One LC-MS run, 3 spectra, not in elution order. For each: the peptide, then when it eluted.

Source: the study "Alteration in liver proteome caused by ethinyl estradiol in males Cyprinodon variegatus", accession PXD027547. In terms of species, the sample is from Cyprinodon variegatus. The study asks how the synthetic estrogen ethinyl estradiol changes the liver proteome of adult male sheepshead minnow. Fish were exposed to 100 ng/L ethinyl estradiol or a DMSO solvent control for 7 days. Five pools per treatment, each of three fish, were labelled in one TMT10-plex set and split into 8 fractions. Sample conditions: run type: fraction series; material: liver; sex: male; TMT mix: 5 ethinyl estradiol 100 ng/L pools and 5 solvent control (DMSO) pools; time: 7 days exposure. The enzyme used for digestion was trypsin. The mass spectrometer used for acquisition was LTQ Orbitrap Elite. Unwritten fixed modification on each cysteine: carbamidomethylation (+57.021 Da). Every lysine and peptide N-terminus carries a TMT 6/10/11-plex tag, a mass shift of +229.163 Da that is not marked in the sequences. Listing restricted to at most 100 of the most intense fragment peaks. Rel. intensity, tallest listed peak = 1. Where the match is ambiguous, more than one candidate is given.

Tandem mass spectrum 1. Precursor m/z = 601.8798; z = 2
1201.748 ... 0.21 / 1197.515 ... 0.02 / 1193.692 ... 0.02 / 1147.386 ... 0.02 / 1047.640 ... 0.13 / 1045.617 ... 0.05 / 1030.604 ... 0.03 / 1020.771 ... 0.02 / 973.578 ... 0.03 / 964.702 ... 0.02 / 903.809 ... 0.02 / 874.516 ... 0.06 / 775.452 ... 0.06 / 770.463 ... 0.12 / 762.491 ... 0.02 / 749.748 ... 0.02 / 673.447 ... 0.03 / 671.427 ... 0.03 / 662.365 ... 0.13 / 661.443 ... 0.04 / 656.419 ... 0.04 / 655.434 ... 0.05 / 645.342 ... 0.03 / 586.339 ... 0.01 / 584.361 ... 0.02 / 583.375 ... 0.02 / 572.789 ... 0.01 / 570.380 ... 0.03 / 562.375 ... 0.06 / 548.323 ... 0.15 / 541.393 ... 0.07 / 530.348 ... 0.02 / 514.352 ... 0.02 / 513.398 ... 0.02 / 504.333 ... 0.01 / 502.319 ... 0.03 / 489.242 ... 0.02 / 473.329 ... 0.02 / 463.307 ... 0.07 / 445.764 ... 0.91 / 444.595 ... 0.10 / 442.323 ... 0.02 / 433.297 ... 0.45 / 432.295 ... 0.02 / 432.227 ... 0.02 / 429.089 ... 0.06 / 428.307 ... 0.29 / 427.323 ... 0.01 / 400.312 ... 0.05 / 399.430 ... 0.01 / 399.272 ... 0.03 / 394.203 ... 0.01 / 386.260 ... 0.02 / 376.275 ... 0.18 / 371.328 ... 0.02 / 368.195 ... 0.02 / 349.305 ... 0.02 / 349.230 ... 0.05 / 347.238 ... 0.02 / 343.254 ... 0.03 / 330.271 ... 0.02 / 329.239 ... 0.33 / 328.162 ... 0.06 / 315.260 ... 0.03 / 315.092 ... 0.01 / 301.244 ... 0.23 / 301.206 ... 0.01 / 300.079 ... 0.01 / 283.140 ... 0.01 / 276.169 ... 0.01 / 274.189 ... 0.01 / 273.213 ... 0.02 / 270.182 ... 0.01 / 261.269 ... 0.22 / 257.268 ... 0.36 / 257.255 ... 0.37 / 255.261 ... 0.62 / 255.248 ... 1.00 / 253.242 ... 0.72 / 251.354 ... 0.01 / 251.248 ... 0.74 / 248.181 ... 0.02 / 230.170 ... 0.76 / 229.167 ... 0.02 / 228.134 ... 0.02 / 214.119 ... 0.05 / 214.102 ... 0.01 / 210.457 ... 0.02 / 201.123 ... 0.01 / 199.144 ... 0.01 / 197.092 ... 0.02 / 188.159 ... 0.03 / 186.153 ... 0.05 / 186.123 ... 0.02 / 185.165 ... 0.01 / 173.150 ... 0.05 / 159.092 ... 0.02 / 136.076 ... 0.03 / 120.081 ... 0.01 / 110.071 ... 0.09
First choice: VVINN(+0.98)GK
Probability: 99%
Fragment annotation: 376.275 -> y1; 433.297 -> y2; 548.323 -> y3; 662.365 -> y4; 775.452 -> y5; 874.516 -> y6; 329.239 -> b1; 428.307 -> b2; 541.393 -> b3; 655.434 -> b4; 770.463 -> b5; 645.342 -> y4-NH3; 301.244 -> a1; 400.312 -> a2; 513.398 -> a3; 230.170 -> whole tag
RT (min): 80.6

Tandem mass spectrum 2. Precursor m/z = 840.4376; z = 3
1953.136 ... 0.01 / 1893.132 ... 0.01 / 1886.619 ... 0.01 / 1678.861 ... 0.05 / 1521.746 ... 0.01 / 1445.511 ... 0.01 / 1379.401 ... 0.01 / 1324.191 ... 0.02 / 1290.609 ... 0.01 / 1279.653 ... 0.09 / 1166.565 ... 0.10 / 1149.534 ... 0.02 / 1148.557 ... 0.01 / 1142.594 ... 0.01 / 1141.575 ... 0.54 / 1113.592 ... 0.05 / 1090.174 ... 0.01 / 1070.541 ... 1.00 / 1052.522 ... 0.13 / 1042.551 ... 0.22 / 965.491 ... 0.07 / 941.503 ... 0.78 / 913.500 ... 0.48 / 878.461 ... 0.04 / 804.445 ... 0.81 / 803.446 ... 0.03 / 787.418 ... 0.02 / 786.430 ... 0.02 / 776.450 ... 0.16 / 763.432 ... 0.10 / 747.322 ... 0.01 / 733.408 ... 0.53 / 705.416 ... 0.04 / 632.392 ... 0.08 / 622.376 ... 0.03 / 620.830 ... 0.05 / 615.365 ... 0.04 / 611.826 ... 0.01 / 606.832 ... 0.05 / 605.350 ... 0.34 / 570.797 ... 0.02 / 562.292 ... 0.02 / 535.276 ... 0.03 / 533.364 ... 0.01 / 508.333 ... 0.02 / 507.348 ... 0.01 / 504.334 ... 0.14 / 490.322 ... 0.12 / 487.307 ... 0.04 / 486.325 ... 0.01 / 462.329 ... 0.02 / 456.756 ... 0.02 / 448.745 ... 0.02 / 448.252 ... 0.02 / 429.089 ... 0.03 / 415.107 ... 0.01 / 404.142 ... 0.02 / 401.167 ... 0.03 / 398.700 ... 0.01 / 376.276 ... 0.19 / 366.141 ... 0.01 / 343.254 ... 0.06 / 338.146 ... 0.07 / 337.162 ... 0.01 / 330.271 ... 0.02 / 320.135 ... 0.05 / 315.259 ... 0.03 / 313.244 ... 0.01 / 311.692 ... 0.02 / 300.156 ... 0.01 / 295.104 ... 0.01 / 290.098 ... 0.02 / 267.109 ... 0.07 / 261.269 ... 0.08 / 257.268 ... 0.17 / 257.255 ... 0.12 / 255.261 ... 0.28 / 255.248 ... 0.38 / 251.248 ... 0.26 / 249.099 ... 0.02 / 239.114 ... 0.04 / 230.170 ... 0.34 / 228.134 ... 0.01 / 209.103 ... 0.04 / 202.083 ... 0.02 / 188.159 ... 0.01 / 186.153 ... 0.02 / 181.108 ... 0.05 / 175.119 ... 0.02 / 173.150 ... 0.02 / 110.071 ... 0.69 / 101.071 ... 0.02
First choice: LFN(+0.98)QAHEAVLNSSDMQQK
Probability: 99%
Fragment annotation: 376.276 -> y1; 504.334 -> y2; 632.392 -> y3; 763.432 -> y4; 878.461 -> y5; 965.491 -> y6; 1052.522 -> y7; 1166.565 -> y8; 1279.653 -> y9; 343.254 -> b1; 490.322 -> b2; 605.350 -> b3; 733.408 -> b4; 804.445 -> b5; 941.503 -> b6; 1070.541 -> b7; 1141.575 -> b8; 620.830 -> b9^2; 486.325 -> y2-H2O; 487.307 -> y2-NH3; 615.365 -> y3-NH3; 1148.557 -> y8-H2O; 1149.534 -> y8-NH3; 786.430 -> b5-H2O; 787.418 -> b5-NH3; 562.292 -> b8-H2O^2; 611.826 -> b9-H2O^2; 315.259 -> a1; 462.329 -> a2; 705.416 -> a4; 776.450 -> a5; 1042.551 -> a7; 1113.592 -> a8; 181.108 -> AH-CO internal; 202.083 -> NS internal; 209.103 -> AH internal; 228.134 -> LN internal; 239.114 -> HE-CO internal; 249.099 -> HE-H2O internal; 267.109 -> HE internal; 290.098 -> SSD internal; 300.156 -> EAV internal; 320.135 -> AHE-H2O internal; 337.162 -> QAH internal; 338.146 -> AHE internal; 404.142 -> NSSD internal; 101.071 -> Imm-Q; 110.071 -> Imm-H; 230.170 -> whole tag
RT (min): 116.4

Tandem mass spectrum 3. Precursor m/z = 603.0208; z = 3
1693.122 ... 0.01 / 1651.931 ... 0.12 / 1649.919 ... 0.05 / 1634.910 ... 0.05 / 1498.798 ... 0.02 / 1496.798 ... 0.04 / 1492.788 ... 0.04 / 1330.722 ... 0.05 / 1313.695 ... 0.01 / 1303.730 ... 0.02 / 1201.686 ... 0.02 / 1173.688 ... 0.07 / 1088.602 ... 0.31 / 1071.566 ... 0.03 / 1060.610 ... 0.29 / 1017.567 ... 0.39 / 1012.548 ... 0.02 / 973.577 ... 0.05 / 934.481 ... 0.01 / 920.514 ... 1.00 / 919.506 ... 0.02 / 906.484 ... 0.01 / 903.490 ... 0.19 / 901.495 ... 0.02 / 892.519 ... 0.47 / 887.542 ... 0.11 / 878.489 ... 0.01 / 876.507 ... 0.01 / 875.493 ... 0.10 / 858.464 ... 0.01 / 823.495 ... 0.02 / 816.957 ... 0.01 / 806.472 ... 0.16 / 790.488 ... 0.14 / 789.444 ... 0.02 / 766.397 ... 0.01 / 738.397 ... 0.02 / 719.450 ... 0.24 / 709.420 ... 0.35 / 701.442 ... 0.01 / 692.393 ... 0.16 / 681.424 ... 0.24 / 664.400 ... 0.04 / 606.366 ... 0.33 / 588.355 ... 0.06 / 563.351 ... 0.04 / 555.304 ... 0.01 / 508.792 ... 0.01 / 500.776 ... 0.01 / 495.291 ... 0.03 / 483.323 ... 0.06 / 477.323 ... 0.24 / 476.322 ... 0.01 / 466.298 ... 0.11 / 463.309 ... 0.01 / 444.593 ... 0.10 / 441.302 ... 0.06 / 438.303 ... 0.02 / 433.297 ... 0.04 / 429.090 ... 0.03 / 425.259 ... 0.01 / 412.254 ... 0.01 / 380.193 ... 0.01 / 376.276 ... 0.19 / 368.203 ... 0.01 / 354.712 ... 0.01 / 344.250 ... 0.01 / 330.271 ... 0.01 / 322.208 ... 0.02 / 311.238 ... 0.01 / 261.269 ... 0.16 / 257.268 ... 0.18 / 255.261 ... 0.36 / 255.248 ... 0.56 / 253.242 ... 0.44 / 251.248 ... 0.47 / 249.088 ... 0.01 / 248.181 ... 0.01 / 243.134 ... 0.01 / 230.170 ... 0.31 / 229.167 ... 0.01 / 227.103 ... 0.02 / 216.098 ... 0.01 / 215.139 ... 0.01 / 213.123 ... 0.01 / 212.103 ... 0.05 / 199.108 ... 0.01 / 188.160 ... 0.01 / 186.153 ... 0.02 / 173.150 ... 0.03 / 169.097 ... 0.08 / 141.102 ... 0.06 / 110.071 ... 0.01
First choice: PRPEPNPAIETK
Probability: 99%
Fragment annotation: 376.276 -> y1; 477.323 -> y2; 606.366 -> y3; 719.450 -> y4; 790.488 -> y5; 887.542 -> y6; 483.323 -> b2; 709.420 -> b4; 806.472 -> b5; 920.514 -> b6; 1017.567 -> b7; 1088.602 -> b8; 1201.686 -> b9; 1330.722 -> b10; 588.355 -> y3-H2O; 701.442 -> y4-H2O; 466.298 -> b2-NH3; 563.351 -> b3-NH3; 692.393 -> b4-NH3; 789.444 -> b5-NH3; 903.490 -> b6-NH3; 500.776 -> b7-NH3^2; 1313.695 -> b10-NH3; 681.424 -> a4; 892.519 -> a6; 1060.610 -> a8; 1173.688 -> a9; 141.102 -> PA-CO internal; 169.097 -> PA internal; 199.108 -> PE-CO internal; 212.103 -> PN internal; 215.139 -> IE-CO internal; 227.103 -> PE internal; 243.134 -> IE internal; 380.193 -> PNPA internal; 230.170 -> whole tag
RT (min): 66.7